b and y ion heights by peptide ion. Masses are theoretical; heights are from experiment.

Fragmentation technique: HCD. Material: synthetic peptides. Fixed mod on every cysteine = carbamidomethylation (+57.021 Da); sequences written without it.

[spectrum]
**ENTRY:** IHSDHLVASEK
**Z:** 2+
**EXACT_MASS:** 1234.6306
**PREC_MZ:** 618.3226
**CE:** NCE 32
  m/z (Th)   Relative Annotation
   147.113        138         y1
   251.150        686         b2
   276.155         69         y2
   295.638         18     b5(2+)
   338.182         79         b3
   352.180         44     b6(2+)
   363.187        122         y3
   392.222          7     y7(2+)
   401.714         29     b7(2+)
   434.225        182         y4
   437.233         36     b8(2+)
   453.209        150         b4
   480.749         15     b9(2+)
   493.251         54     y9(2+)
   533.293        123         y5
   545.270         16    b10(2+)
   561.781        999    y10(2+)
   590.268         92         b5
   646.377         72         y6
   703.352         95         b6
   783.436        157         y7
   802.421         98         b7
   873.458         65         b8
   898.463        118         y8
   960.490         22         b9
   985.495        814         y9
  1089.532         38        b10
  1122.554         33        y10

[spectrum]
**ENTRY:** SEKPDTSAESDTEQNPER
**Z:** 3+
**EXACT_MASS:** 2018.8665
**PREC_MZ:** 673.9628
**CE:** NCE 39
  m/z (Th)   Relative Annotation
   173.092        132     b3(2+)
   175.119        641         y1
   217.082        139         b2
   304.162         94         y2
   401.214        999         y3
   442.230        122         b4
   515.257        675         y4
   557.257        150         b5
   643.316        975         y5
   658.304        109         b6
   745.336        115         b7
   772.358        528         y6
   816.373        222         b8
   873.406        670         y7
   945.416        144         b9
   988.433        297         y8
  1032.448         86        b10
  1075.465        459         y9
  1204.508         92        y10

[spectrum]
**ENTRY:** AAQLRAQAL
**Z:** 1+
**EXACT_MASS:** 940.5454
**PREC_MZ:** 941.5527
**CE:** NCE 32
  m/z (Th)   Relative Annotation
   271.140        984         b3
   384.224        294         b4
   540.325        999         b5
   558.336        152         y5
   611.362        251         b6
   739.421        218         b7
   810.458        669         b8

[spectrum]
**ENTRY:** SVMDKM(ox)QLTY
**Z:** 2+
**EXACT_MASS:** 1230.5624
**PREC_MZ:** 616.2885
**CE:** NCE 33
  m/z (Th)   Relative Annotation
   182.081        826         y1
   187.108        938         b2
   283.129        999         y2
   318.148         59         b3
   418.686        111     b7(2+)
   433.175         66         b4
   475.228         44     b8(2+)
   523.238         40     y8(2+)
   525.752        126     b9(2+)
   561.270         84         b5
   708.305         97         b6
   799.402         87         y6
   836.364        471         b7
   914.429        201         y7
   949.448        230         b8
  1045.469        345         y8
  1050.496         57         b9

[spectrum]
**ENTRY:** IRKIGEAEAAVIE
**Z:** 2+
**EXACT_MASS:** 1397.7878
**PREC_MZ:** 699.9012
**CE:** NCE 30
  m/z (Th)   Relative Annotation
   148.060        102         y1
   261.145        432         y2
   270.192         28         b2
   360.213         25         y3
   384.740         24     b7(2+)
   398.287         18         b3
   431.250         13         y4
   449.261         52     b8(2+)
   484.780        234     b9(2+)
   502.287         11         y5
   511.371         36         b4
   520.298        999    b10(2+)
   568.393         10         b5
   569.833        948    b11(2+)
   626.375        185    b12(2+)
   697.436         56         b6
   768.473         53         b7
   897.515         70         b8
   968.552         68         b9
  1039.589        197        b10
  1138.658        381        b11
  1251.742         18        b12

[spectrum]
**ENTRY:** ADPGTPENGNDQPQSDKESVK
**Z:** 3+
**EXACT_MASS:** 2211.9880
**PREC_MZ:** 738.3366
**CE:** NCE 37
  m/z (Th)   Relative Annotation
   147.113        300         y1
   187.071        156         b2
   246.181         99         y2
   284.124         24         b3
   333.213        248         y3
   341.146        264         b4
   353.193         22     y6(2+)
   396.709         20     y7(2+)
   442.193        317         b5
   460.738         38     y8(2+)
   462.256        199         y4
   509.264        426     y9(2+)
   573.293         14    y10(2+)
   590.351        300         y5
   630.807         18    y11(2+)
   687.828         12    y12(2+)
   705.378        128         y6
   716.339         54    y13(2+)
   773.361        171    y14(2+)
   792.410        429         y7
   837.882         51    y15(2+)
   839.353         22         b9
   886.408        390    y16(2+)
   920.468        116         y8
   936.932         39    y17(2+)
   965.443         30    y18(2+)
  1013.969         32    y19(2+)
  1017.521        999         y9
  1145.580         57        y10
  1260.607         52        y11
  1374.650         18        y12
  1431.671         50        y13
  1545.714         27        y14

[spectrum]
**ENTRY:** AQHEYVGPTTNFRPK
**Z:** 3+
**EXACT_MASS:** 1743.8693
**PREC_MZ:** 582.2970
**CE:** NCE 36
  m/z (Th)   Relative Annotation
   147.113         42         y1
   200.103        144         b2
   244.166        219         y2
   274.171         36     y4(2+)
   331.193         40     y5(2+)
   337.162        352         b3
   381.716         73     y6(2+)
   393.182         30     b7(2+)
   400.267        165         y3
   432.240         21     y7(2+)
   441.709         16     b8(2+)
   466.204        661         b4
   480.767        179     y8(2+)
   509.277        141     y9(2+)
   547.335        451         y4
   558.812         17    y10(2+)
   629.268        532         b5
   661.378        773         y5
   704.865         18    y12(2+)
   728.336        319         b6
   762.426        999         y6
   773.394         64    y13(2+)
   785.358        665         b7
   863.473        729         y7
   960.526        221         y8
  1017.548        384         y9
  1116.616         63        y10
  1279.679         84        y11
  1408.722         27        y12

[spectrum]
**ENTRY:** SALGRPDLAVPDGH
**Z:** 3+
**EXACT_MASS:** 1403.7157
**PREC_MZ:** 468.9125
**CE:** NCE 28
  m/z (Th)   Relative Annotation
   156.077        261         y1
   159.076        294         b2
   213.098        426         y2
   262.627         12     y5(2+)
   272.160         16         b3
   328.125         83         y3
   405.727         23     b8(2+)
   425.178        999         y4
   441.246         30     b9(2+)
   460.727          9     y9(2+)
   485.283         20         b5
   524.246         95         y5
   539.306         82    b11(2+)
   567.289        282    y11(2+)
   595.283         32         y6
   623.831        540    y12(2+)
   659.349         46    y13(2+)
   697.363         90         b7
   708.367         25         y7
   810.447         90         b8
   881.484        327         b9
   920.447         17         y9
   980.552         37        b10

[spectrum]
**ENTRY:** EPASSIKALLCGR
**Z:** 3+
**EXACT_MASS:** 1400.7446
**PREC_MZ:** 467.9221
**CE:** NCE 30
  m/z (Th)   Relative Annotation
   175.119        137         y1
   196.589         38     y3(2+)
   227.103         18         b2
   232.140        136         y2
   253.131         90     y4(2+)
   309.673         29     y5(2+)
   392.171        826         y3
   409.239        436     y7(2+)
   465.781        154     y8(2+)
   505.255        999         y4
   505.798         16    b10(2+)
   509.297        377     y9(2+)
   552.813        720    y10(2+)
   588.332        790    y11(2+)
   618.339        496         y5
   636.858         22    y12(2+)
   689.376        815         y6
   817.471        288         y7
   930.555         32         y8

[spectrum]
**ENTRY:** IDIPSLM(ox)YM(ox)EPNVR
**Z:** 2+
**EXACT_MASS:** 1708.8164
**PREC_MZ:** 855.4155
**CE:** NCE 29
  m/z (Th)   Relative Annotation
   175.119         42         y1
   229.118        116         b2
   274.187          9         y2
   342.202         33         b3
   388.230          6         y3
   439.255          9         b4
   462.716          4     y7(2+)
   485.283        176         y4
   526.287         24         b5
   536.234         25     y8(2+)
   592.776         36     y9(2+)
   614.326         69         y5
   636.292         19    y10(2+)
   639.371          7         b6
   684.818        999    y11(2+)
   741.360        104    y12(2+)
   761.361         66         y6
   786.407          8         b7
   924.424        129         y7
   949.470          3         b8
  1071.460         98         y8
  1096.505          3         b9
  1184.544         37         y9
  1225.548          4        b10
  1271.576         55        y10
  1368.629        144        y11
  1481.713          3        y12
  1596.740          2        y13

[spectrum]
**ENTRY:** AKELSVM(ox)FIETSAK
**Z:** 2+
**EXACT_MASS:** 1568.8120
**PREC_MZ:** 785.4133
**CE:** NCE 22
  m/z (Th)   Relative Annotation
   147.113        182         y1
   200.139        830         b2
   218.150        129         y2
   305.182        191         y3
   329.182        496         b3
   406.230        356         y4
   442.266        542         b4
   529.298        223         b5
   535.272        364         y5
   628.366        391         b6
   648.356        184         y6
   676.842         63    b12(2+)
   685.847        229    y12(2+)
   712.361         44    b13(2+)
   749.895        273    y13(2+)
   775.402        206         b7
   795.425        307         y7
   922.470         87         b8
   942.460        579         y8
  1035.554        175         b9
  1041.529        358         y9
  1128.561        999        y10
  1164.597        256        b10
  1241.645        607        y11
  1265.645         89        b11
  1352.677         72        b12
  1370.687        812        y12
  1423.714        145        b13

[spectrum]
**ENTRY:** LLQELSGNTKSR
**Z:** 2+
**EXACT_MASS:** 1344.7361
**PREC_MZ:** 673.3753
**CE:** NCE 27
  m/z (Th)   Relative Annotation
   175.119         55         y1
   227.175        230         b2
   262.151        123         y2
   355.234        259         b3
   375.199         24     y7(2+)
   390.246         46         y3
   431.741         31     y8(2+)
   484.277        317         b4
   491.294         63         y4
   496.262         65     y9(2+)
   560.291        921    y10(2+)
   597.361         90         b5
   605.337         59         y5
   616.833        377    y11(2+)
   662.358        420         y6
   684.393         52         b6
   749.390        999         y7
   862.474        593         y8
   956.505         10         b9
   991.517        608         y9
  1119.575        364        y10
  1171.632         21        b11
  1232.659         19        y11

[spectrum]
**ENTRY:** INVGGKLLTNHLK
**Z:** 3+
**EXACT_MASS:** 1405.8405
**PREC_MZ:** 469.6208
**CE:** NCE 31
  m/z (Th)   Relative Annotation
   147.113        280         y1
   228.134        934         b2
   260.197        240         y2
   306.677         22     y5(2+)
   327.203         51         b3
   363.219         21     y6(2+)
   397.256        189         y3
   398.258         58     b8(2+)
   419.761         30     y7(2+)
   441.246          6         b5
   483.808         84     y8(2+)
   511.299        182         y4
   512.319        189     y9(2+)
   540.830        999    y10(2+)
   569.341         65         b6
   574.333         84    b11(2+)
   590.364        948    y11(2+)
   612.346        605         y5
   630.875         84    b12(2+)
   647.385        912    y12(2+)
   682.425         63         b7
   725.430        662         y6
   838.515        606         y7
   966.609         35         y8
  1023.631         65         y9
  1080.652        282        y10

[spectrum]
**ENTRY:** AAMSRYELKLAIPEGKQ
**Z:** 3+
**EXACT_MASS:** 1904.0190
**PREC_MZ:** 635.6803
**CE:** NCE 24
  m/z (Th)   Relative Annotation
   143.081         23         b2
   147.076        925         y1
   275.171         40         y2
   279.648         44     y5(2+)
   332.193        152         y3
   405.184         21     b7(2+)
   428.250         25     y8(2+)
   461.235         17         y4
   492.298         39     y9(2+)
   517.255         25         b5
   525.774        157     b9(2+)
   548.840        132    y10(2+)
   558.288        999         y5
   582.316        431    b10(2+)
   617.834        479    b11(2+)
   671.372        200         y6
   674.376        585    b12(2+)
   680.318         20         b6
   722.903         32    b13(2+)
   742.409        212         y7
   787.424        249    b14(2+)
   809.361        171         b7
   815.935        125    b15(2+)
   855.493        150         y8
   879.982        693    b16(2+)
   881.980         26    y15(2+)
   922.445        316         b8
  1050.540         56         b9
  1347.745         47        b12